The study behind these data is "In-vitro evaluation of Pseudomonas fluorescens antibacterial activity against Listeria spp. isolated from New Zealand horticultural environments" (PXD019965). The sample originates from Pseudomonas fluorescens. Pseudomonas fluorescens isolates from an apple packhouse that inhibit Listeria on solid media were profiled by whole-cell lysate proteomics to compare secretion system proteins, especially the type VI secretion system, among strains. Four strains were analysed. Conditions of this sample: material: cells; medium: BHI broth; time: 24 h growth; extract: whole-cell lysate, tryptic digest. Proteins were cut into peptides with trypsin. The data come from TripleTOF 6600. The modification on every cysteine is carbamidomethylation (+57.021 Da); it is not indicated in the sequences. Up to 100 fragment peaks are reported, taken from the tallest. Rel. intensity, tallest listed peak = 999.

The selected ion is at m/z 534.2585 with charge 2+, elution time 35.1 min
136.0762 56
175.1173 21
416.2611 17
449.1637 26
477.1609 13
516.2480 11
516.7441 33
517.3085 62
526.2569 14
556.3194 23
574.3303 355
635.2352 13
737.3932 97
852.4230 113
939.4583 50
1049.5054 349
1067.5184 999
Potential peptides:
1. QSDYGTQLR (99%)
Modified residues: none; Chemical formula: C44H70N14O17; Calculated monoisotopic mass: 1066.5043 Da; Precursor error: -1.8 ppm; Protein: Small ribosomal subunit protein uS4 (rpsD, Q3K611); Position in protein: 48-56; Stretches of unproven order: Q7-L8
Annotated peaks: 175.1173: y1, 416.2611: y3, 517.3085: y4, 574.3303: y5, 737.3932: y6, 852.4230: y7, 939.4583: y8, 556.3194: y5-H2O, 477.1609: b4-NH3, 635.2352: b6-NH3, 136.0762: imm Y